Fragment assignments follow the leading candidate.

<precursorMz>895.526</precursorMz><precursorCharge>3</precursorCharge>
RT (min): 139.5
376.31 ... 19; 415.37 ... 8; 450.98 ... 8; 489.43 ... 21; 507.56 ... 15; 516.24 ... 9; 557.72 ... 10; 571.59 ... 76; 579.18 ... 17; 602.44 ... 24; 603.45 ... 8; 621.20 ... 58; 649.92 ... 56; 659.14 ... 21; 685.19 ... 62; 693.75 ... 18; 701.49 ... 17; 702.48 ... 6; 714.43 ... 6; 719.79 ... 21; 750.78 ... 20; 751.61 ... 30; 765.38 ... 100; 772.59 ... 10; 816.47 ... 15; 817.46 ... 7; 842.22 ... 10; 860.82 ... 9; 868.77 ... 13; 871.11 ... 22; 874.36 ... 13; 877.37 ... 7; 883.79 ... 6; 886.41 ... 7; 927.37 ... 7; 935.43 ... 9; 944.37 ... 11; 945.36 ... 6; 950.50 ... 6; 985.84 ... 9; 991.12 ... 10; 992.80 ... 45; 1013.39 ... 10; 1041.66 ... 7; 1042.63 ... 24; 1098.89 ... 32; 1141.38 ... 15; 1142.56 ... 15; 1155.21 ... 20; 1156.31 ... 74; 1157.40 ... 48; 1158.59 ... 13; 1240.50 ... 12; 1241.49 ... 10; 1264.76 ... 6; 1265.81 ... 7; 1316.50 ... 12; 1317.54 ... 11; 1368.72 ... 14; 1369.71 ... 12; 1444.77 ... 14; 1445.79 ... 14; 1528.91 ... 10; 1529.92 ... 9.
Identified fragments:
ion	m/z
y1	376.31
y2	489.43
y3	602.44
y4	701.49
y5	816.47
y6	944.37
y8	1156.31
y9	1316.50
y9²⁺	659.14
y11	1444.77
y12²⁺	772.59
b3²⁺	415.37
b4²⁺	450.98
b5²⁺	507.56
b6²⁺	571.59
b7²⁺	621.20
b9	1368.72
b9²⁺	685.19
b10	1528.91
b10²⁺	765.38
b12²⁺	871.11
b13²⁺	935.43
b14²⁺	992.80
b16²⁺	1098.89
b17²⁺	1155.21
y7-H2O	1041.66
y3 iso1	603.45
y4 iso1	702.48
y5 iso1	817.46
y6 iso1	945.36
y8 iso1	1157.40
y9 iso1	1317.54
b9 iso1	1369.71
y11 iso1	1445.79
b10 iso1	1529.92
Best hit: (tmt)-K(tmt)IEALQVGAC(cam)PDQDVLLK(tmt), 99%
Formula: C111[13C]12H209N26[15N]3O34S
Cleavages seen: 13 of 17
Taxon: Homo sapiens
Order not shown by the fragments: K1-E3, G8-A9, P11-D12

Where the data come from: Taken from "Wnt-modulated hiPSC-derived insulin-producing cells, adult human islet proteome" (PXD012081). organism=Homo sapiens. Conditions of this sample: run type: fraction series; material: hiPSC-derived pancreatic endocrine cells and adult pancreatic islets (mixed in TMT pool); extract: basic pH reversed-phase peptide fraction. Digestion of the proteins employed trypsin. How were the spectra acquired? On Orbitrap Fusion, using CID. Fragment masses are of low resolution, good to about 0.5 m/z.